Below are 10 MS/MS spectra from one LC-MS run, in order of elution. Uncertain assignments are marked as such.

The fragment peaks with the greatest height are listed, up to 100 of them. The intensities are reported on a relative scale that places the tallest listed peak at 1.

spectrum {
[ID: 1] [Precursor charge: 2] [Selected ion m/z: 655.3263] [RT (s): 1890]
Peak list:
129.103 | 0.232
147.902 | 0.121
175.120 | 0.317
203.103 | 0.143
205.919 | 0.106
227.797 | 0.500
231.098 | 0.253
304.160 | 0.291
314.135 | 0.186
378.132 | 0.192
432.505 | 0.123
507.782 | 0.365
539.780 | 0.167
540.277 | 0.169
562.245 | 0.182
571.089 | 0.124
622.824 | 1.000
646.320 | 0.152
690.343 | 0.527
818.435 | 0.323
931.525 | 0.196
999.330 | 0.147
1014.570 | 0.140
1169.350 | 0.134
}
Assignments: 175.120 = y_1 | 203.103 = a_2 | 231.098 = b_2 | 304.160 = y_2 | 314.135 = b_3-CH4SO | 378.132 = b_3 | 507.782 = y_8-CH4SO^2+ | 539.780 = y_8^2+ | 540.277 = y_8^2+ iso1 | 562.245 = y_4 | 622.824 = parent-CH4SO^2+ | 690.343 = y_5 | 818.435 = y_6 | 931.525 = y_7
Sequence: TEM[Oxidation]IKKEEER with an M+1 precursor (secure)
Elemental formula: C53H93N15O21S; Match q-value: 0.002; Species: Mus musculus

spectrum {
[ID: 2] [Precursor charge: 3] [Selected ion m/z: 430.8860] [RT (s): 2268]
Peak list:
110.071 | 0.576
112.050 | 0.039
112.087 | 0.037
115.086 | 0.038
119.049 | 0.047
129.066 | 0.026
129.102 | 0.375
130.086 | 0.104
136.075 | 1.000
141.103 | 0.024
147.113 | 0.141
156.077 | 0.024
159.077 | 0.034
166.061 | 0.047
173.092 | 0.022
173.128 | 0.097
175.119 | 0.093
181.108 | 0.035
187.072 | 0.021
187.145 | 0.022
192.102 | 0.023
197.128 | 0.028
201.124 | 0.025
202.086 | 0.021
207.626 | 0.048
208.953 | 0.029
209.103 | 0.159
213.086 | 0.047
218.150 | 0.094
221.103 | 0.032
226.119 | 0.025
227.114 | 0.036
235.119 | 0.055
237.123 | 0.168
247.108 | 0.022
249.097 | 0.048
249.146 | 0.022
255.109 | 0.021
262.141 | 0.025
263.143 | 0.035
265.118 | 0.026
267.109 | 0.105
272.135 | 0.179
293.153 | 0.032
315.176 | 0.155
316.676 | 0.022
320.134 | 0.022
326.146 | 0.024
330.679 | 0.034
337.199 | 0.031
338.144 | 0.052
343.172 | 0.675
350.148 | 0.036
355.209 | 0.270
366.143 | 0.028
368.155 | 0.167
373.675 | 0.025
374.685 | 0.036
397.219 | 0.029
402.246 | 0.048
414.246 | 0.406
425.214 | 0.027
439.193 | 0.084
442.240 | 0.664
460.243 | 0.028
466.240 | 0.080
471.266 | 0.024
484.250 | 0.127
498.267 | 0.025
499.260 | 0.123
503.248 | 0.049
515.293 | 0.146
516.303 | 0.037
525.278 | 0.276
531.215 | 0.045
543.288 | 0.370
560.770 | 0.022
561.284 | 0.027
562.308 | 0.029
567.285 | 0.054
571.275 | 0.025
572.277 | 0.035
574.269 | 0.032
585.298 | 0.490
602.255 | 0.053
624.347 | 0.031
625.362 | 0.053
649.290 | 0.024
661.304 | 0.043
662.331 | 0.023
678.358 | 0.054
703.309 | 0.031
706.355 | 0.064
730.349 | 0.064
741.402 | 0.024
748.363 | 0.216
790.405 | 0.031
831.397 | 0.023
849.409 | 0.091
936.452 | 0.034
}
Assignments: 110.071 = imm. H | 112.087 = imm. R-NH3 | 129.102 = y_1-H2O | 130.086 = y_1-NH3 | 136.075 = imm. Y | 147.113 = y_1 | 159.077 = int. DA-CO | 181.108 = int. HA-CO | 187.072 = int. DA | 201.124 = y_2-NH3 | 209.103 = int. HA | 218.150 = y_2 | 237.123 = int. TY-CO | 247.108 = int. TY-H2O | 249.097 = int. EH-H2O | 255.109 = b_2-NH3 | 263.143 = b_5-H2O^2+ | 265.118 = int. TY | 267.109 = int. EH | 272.135 = b_2 | 293.153 = y_5^2+ | 315.176 = a_3 | 320.134 = int. EHA-H2O | 326.146 = b_3-NH3 | 337.199 = y_3-H2O | 338.144 = int. EHA | 343.172 = b_3 | 350.148 = int. TEH-H2O | 355.209 = y_3 | 368.155 = int. TEH | 374.685 = y_6^2+ | 414.246 = a_4 | 439.193 = int. TEHA | 442.240 = b_4 | 466.240 = y_4-H2O | 484.250 = y_4 | 515.293 = a_5 | 525.278 = b_5-H2O | 543.288 = b_5 | 567.285 = y_5-H2O | 585.298 = y_5 | 678.358 = a_6 | 706.355 = b_6 | 730.349 = y_6-H2O | 748.363 = y_6 | 831.397 = y_7-H2O | 849.409 = y_7
Sequence: RDAVTYTEHAK (secure)
Elemental formula: C55H87N17O19; Precursor error: -0.2 ppm; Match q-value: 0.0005

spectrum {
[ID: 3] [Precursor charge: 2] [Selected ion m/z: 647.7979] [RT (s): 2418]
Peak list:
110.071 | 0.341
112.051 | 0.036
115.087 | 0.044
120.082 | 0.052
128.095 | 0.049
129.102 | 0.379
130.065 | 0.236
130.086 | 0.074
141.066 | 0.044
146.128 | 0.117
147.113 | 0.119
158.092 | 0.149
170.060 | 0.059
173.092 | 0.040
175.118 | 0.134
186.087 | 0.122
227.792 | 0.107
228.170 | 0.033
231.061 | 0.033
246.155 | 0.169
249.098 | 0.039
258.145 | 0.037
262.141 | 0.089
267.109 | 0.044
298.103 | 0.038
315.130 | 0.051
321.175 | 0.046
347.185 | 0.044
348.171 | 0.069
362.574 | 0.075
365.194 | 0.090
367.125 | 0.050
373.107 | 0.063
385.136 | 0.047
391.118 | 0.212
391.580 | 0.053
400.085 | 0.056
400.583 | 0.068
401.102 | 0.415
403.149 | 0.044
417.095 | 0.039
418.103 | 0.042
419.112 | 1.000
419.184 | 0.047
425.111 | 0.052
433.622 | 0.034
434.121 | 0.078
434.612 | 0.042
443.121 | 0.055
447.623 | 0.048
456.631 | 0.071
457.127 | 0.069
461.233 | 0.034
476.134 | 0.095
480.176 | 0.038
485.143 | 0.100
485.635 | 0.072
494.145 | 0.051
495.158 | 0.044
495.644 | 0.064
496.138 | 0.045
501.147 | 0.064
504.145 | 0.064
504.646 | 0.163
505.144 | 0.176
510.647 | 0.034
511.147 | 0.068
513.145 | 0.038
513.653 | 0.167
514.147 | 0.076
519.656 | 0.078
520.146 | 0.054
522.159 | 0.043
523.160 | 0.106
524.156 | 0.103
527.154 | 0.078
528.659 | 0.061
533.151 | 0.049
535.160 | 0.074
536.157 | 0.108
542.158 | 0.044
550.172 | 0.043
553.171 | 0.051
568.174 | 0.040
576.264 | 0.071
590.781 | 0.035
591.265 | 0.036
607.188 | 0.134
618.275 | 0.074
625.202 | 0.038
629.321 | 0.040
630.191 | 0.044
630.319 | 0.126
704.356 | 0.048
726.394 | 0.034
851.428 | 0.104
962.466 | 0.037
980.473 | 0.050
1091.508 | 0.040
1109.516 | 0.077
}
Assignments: 120.082 = imm. F | 129.102 = y_1-H2O | 130.086 = y_1-NH3 | 147.113 = y_1 | 158.092 = a_2 | 186.087 = b_2 | 262.141 = y_2 | 298.103 = b_3-NH3 | 315.130 = b_3 | 461.233 = y_4 | 576.264 = y_5 | 590.781 = y_10^2+ | 704.356 = y_6 | 851.428 = y_7 | 962.466 = y_8-H2O | 980.473 = y_8 | 1091.508 = y_9-H2O | 1109.516 = y_9
Sequence: NAEQ[Deamidated]FKDQADK (probable)
Elemental formula: C54H83N15O22; Precursor error: -1.9 ppm; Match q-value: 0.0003; Species: Mus musculus

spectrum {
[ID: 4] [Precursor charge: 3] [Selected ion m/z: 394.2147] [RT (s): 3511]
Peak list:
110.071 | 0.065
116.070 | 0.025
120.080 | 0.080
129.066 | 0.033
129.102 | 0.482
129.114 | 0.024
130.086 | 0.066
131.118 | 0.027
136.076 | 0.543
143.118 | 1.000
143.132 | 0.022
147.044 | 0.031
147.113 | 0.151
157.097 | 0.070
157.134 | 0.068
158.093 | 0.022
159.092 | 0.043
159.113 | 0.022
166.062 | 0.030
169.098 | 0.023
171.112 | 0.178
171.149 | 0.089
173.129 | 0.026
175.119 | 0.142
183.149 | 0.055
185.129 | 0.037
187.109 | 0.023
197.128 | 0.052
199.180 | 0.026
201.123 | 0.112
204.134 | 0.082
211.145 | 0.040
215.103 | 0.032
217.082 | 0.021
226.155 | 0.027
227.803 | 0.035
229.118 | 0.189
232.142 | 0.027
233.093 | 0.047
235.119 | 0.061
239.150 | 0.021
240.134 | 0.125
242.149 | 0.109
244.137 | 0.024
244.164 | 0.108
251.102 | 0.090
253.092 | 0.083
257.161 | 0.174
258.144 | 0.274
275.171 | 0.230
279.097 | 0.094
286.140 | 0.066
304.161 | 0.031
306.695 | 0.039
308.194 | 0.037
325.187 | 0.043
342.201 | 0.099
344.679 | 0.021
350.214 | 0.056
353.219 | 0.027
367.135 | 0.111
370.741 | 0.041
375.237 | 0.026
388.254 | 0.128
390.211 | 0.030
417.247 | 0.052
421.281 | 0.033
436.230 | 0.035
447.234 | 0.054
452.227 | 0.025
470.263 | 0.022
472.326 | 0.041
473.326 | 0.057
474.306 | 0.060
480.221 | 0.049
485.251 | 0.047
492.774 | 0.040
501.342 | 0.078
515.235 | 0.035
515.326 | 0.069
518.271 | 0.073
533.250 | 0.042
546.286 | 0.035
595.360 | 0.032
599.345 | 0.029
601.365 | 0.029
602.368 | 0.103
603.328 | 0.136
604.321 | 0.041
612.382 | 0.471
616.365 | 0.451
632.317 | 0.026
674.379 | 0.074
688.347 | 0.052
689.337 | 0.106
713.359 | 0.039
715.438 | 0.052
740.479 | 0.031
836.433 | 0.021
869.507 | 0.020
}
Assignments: 110.071 = imm. H | 129.102 = y_1-H2O | 130.086 = y_1-NH3 | 147.113 = y_1 | 159.092 = imm. W | 183.149 = a_2 | 187.109 = y_2-NH3 | 204.134 = y_2 | 211.145 = b_2 | 390.211 = y_3 | 447.234 = y_4 | 485.251 = y_9^2+ | 518.271 = y_5
Sequence: LPHQSVAGWGK with an M+1 precursor (favoured)

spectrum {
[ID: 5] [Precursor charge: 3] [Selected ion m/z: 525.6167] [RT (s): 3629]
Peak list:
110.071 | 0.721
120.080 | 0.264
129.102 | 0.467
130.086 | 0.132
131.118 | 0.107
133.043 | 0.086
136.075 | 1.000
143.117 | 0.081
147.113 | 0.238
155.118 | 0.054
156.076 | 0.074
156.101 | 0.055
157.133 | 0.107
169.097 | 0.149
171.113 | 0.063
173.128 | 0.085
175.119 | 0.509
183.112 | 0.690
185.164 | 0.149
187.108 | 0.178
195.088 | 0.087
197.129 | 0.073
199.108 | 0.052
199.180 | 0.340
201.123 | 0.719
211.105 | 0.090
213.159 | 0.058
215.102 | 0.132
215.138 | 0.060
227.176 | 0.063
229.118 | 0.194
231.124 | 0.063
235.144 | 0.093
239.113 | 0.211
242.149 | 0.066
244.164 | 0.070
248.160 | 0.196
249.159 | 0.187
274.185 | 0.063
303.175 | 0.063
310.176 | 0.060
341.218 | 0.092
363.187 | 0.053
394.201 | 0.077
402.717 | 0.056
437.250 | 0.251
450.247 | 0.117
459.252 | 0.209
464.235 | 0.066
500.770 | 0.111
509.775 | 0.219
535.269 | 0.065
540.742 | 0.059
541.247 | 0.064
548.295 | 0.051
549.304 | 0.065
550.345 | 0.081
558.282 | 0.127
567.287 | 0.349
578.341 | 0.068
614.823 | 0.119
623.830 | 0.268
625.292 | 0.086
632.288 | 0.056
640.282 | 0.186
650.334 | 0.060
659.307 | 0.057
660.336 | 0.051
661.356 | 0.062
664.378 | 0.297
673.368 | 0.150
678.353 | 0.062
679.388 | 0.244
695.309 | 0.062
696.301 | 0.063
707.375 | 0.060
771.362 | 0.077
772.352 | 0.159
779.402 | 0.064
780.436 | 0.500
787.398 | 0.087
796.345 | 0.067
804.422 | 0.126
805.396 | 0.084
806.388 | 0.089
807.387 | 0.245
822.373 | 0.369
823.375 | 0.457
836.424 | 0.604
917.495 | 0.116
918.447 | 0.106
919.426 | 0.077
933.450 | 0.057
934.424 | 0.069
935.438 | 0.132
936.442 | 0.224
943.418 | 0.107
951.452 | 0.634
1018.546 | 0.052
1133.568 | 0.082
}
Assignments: 110.071 = imm. H | 120.080 = imm. F | 175.119 = y_1 | 201.123 = a_2 | 211.105 = b_2-H2O | 229.118 = b_2 | 310.176 = b_3-H2O | 450.247 = y_7-H2O^2+ | 459.252 = y_7^2+ | 500.770 = y_8-H2O^2+ | 509.775 = y_8^2+ | 558.282 = y_9-H2O^2+ | 567.287 = y_9^2+ | 578.341 = y_4 | 614.823 = y_10-H2O^2+ | 623.830 = y_10^2+ | 673.368 = y_11^2+ | 679.388 = y_5 | 780.436 = y_6 | 917.495 = y_7 | 1018.546 = y_8 | 1133.568 = y_9
Sequence: EVVLDTHTTQFKR with an M+1 precursor (secure)
Elemental formula: C69H112N20O22; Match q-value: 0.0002; Species: Mus musculus

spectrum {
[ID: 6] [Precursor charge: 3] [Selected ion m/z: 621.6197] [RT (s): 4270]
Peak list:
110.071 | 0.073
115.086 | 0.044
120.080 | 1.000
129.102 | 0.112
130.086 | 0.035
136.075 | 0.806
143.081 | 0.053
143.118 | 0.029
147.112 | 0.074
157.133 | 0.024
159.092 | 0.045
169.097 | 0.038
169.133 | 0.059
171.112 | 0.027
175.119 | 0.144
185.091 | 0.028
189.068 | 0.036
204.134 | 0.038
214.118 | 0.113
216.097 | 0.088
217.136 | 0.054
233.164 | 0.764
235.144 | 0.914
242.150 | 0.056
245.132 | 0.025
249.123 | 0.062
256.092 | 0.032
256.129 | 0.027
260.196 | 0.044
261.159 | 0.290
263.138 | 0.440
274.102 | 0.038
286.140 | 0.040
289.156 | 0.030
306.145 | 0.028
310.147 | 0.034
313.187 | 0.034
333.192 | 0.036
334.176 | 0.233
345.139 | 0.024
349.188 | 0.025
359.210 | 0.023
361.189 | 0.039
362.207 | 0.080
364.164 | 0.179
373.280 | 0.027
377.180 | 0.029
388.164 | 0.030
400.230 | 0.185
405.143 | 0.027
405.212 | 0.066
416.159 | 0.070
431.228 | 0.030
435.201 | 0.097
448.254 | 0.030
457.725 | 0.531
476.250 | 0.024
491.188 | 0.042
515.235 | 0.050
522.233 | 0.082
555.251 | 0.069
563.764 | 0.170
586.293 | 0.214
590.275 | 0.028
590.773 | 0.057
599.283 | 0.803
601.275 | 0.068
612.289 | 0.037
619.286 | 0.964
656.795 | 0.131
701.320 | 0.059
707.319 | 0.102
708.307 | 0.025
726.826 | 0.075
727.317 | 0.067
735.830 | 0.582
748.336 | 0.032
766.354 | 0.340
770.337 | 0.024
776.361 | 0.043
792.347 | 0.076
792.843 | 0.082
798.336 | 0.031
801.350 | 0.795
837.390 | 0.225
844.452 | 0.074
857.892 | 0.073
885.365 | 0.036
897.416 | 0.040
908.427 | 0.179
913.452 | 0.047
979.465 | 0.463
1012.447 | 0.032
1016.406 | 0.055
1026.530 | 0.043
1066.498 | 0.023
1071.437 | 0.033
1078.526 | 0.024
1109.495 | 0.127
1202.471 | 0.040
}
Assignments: 120.080 = imm. F | 169.097 = int. AP | 175.119 = y_1 | 189.068 = int. MG | 217.136 = int. LM-CO | 233.164 = a_2 | 245.132 = int. LM | 256.092 = int. GTD-H2O | 261.159 = b_2 | 274.102 = int. GTD | 345.139 = int. GTDA | 400.230 = y_4 | 405.143 = int. MGTD | 457.725 = y_9^2+ | 515.235 = y_10^2+ | 555.251 = y_11-NH3^2+ | 563.764 = y_11^2+ | 586.293 = y_6 | 590.275 = y_12-H2O^2+ | 590.773 = y_12-NH3^2+ | 599.283 = y_12^2+ | 656.795 = y_13^2+ | 701.320 = y_7 | 707.319 = y_14^2+ | 726.826 = y_15-H2O^2+ | 727.317 = y_15-NH3^2+ | 735.830 = y_15^2+ | 792.347 = y_16-H2O^2+ | 792.843 = y_16-NH3^2+ | 801.350 = y_16^2+ | 857.892 = y_17^2+ | 897.416 = y_9-NH3 | 1012.447 = y_10-NH3 | 1109.495 = y_11-NH3
Sequence: FLMGTDAPDGRDGEGPAR with an M+1 precursor (secure)
Elemental formula: C77H120N24O28S; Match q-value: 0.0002; Species: Mus musculus

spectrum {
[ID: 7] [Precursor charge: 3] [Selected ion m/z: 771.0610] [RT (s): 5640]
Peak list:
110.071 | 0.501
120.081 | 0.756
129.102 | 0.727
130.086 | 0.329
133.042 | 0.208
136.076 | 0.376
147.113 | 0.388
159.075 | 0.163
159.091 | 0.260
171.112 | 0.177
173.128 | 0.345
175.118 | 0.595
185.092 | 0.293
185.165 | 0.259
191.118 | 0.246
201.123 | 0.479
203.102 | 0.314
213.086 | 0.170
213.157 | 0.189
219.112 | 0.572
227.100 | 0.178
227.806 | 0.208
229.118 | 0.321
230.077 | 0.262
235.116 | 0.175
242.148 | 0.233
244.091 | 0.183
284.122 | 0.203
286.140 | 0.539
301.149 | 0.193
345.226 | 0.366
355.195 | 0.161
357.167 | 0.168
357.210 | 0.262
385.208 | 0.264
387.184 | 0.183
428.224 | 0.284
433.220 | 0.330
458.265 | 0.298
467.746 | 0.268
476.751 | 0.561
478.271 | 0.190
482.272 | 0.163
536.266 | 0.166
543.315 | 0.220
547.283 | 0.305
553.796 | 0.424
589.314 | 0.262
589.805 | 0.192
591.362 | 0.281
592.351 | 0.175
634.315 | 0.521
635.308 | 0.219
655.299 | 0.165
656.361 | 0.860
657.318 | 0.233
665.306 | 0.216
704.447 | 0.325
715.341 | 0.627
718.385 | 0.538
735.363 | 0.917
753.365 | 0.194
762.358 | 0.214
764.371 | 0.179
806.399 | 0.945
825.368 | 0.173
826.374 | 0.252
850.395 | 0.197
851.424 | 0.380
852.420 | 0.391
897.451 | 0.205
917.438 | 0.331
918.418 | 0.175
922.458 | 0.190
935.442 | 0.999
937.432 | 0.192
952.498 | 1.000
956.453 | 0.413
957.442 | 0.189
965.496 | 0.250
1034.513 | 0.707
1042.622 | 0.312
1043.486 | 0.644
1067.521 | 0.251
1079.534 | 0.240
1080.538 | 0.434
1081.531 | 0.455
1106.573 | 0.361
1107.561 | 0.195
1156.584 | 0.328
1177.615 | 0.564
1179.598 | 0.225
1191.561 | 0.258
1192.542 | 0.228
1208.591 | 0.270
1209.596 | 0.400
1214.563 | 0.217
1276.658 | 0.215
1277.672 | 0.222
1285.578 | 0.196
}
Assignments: 110.071 = imm. H | 175.118 = y_1 | 185.165 = a_2 | 213.157 = b_2 | 286.140 = int. DAV | 345.226 = y_3 | 385.208 = int. DAVV | 478.271 = b_4 | 547.283 = y_5 | 553.796 = b_10^2+ | 589.314 = b_11^2+ | 591.362 = b_5 | 634.315 = y_6 | 704.447 = b_6 | 735.363 = y_7 | 806.399 = y_8 | 851.424 = y_17-H2O^2+ | 917.438 = y_9-H2O | 918.418 = y_9-NH3 | 935.442 = y_9 | 1034.513 = y_10 | 1106.573 = b_10 | 1177.615 = b_11
Sequence: LVQHILGTEDAVVEATSSDAVR with an M+1 precursor (uncertain)

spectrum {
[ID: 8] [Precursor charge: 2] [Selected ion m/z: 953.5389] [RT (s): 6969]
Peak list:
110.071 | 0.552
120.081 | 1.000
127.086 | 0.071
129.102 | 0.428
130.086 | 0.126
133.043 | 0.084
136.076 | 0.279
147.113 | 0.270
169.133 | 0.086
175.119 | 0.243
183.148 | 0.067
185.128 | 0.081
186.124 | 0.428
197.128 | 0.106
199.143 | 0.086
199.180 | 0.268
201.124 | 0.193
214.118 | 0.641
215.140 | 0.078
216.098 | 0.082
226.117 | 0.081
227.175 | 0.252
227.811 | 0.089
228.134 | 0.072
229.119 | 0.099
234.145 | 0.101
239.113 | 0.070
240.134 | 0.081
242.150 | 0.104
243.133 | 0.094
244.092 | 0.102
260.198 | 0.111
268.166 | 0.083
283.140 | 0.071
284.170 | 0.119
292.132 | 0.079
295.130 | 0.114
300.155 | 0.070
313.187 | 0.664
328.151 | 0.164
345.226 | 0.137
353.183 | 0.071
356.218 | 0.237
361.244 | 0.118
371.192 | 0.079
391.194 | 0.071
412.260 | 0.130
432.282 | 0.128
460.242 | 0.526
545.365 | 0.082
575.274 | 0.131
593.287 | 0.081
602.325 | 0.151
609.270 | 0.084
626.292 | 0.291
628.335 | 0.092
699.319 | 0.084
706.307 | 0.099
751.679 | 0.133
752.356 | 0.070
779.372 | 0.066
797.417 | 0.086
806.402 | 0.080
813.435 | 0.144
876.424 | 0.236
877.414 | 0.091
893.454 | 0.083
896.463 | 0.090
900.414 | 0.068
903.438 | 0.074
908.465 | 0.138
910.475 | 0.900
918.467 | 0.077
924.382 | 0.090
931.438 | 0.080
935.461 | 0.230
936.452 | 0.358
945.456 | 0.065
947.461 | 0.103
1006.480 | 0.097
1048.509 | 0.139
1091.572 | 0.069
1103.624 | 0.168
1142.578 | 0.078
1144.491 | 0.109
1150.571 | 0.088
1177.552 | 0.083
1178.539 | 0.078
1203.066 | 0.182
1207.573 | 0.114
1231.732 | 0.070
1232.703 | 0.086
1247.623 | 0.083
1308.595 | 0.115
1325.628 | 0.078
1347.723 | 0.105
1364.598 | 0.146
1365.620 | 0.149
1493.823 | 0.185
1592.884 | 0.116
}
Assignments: 120.081 = imm. F | 129.102 = y_1-H2O | 130.086 = y_1-NH3 | 147.113 = y_1 | 186.124 = a_2 | 214.118 = b_2 | 260.198 = y_2 | 313.187 = b_3 | 353.183 = int. EQI-H2O | 361.244 = y_3 | 371.192 = int. EQI | 391.194 = int. FDK | 412.260 = b_4 | 432.282 = y_4 | 545.365 = y_5 | 1103.624 = y_10 | 1231.732 = y_11 | 1247.623 = b_11 | 1493.823 = y_13 | 1592.884 = y_14
Sequence: NVVVFDKSTEQILATLK with an M+1 precursor (secure)
Elemental formula: C86H145N21O27; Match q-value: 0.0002; Species: Mus musculus

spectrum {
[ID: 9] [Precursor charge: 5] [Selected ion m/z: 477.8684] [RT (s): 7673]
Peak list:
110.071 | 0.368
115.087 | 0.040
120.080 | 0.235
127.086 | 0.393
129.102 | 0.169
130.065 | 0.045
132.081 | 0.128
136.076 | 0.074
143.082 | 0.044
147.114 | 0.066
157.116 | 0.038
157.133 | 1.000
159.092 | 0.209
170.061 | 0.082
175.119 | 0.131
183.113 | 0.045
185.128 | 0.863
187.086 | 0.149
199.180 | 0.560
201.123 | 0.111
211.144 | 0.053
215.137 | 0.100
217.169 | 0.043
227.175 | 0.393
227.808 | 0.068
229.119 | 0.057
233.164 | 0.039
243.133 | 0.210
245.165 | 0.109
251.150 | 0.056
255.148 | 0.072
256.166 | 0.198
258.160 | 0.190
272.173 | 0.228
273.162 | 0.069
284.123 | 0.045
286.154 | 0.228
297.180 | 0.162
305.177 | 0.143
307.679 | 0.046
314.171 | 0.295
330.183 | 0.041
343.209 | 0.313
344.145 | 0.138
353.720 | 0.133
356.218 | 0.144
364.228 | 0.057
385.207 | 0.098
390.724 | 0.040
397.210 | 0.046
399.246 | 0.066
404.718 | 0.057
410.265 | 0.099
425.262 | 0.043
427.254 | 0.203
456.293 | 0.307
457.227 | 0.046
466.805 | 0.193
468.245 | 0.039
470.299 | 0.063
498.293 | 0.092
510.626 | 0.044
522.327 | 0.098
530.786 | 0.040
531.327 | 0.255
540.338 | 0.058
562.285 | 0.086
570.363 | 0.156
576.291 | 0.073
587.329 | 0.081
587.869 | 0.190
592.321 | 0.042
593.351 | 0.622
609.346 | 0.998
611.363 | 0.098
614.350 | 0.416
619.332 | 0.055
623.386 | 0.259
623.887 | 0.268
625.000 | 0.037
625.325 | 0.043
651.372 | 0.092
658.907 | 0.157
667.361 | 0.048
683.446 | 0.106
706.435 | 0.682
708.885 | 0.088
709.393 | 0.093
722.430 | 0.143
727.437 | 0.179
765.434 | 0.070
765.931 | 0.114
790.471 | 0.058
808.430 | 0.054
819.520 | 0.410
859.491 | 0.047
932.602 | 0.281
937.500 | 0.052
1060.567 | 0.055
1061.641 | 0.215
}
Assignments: 110.071 = imm. H | 159.092 = imm. W | 175.119 = y_1 | 258.160 = a_2 | 286.154 = b_2 | 305.177 = y_5^2+ | 399.246 = b_3 | 425.262 = y_3 | 510.626 = y_13^3+ | 530.786 = y_9^2+ | 587.329 = y_10^2+ | 592.321 = y_5-NH3 | 609.346 = y_5 | 651.372 = y_11^2+ | 708.885 = y_12^2+ | 709.393 = y_12^2+ iso1 | 722.430 = y_6 | 765.434 = y_13^2+ | 765.931 = y_13^2+ iso1 | 859.491 = y_7 | 1060.567 = y_9
Sequence: VWLIDDILDKINSHLPSHIR with an M+1 precursor (secure)
Elemental formula: C109H174N30O30; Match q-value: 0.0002; Species: Mus musculus

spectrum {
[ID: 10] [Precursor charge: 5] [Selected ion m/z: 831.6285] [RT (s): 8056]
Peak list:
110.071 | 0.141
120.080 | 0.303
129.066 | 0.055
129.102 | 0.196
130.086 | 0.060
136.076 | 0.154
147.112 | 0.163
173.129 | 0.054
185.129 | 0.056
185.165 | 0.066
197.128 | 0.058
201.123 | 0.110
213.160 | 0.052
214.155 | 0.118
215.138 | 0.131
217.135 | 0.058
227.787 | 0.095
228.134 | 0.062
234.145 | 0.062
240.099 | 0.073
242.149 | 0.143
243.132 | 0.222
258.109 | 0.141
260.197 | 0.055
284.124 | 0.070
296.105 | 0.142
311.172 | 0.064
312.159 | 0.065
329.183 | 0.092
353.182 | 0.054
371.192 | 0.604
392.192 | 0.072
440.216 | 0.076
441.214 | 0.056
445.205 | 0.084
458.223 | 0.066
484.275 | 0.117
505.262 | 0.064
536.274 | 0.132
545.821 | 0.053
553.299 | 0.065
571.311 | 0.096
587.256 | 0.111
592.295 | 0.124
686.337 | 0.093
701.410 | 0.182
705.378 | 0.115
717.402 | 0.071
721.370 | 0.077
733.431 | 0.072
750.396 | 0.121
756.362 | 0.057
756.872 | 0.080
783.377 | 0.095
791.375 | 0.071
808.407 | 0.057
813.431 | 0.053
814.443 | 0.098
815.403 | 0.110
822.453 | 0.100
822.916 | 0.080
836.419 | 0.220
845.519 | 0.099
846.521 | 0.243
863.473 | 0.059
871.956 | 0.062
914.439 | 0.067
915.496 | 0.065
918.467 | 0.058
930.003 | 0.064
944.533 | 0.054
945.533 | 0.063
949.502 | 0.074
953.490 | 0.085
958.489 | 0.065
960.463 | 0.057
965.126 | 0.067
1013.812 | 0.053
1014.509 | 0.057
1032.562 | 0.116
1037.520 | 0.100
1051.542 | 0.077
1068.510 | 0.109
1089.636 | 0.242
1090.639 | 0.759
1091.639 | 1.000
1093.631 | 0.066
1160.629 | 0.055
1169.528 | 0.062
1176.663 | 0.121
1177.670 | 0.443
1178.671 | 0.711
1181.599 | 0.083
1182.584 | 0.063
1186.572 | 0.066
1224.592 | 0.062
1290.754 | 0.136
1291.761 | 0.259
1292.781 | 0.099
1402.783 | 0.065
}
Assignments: 110.071 = imm. H | 120.080 = imm. F | 136.076 = imm. Y | 392.192 = y_6^2+ | 440.216 = y_7-NH3^2+ | 721.370 = y_12^2+ | 783.377 = y_6 | 808.407 = y_36^5+ | 953.490 = y_8 | 1068.510 = y_9 | 1181.599 = y_10 | 1402.783 = b_14
Sequence: LKAIVASKASQFTGYAQHDAQEFM[Oxidation]AFLLDGLHEDLNR with an M+3 precursor (uncertain)

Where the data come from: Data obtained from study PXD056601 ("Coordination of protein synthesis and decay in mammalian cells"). The sample comes from Mus musculus. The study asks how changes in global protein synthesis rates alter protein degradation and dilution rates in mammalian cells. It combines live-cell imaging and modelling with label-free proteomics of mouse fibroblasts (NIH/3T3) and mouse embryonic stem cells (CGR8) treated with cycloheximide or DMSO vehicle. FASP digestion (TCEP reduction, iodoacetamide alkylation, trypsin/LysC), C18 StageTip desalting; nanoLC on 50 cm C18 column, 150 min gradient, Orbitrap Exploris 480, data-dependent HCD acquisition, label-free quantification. Peptides were produced with trypsin as the protease. Setup: Orbitrap Exploris 480, HCD.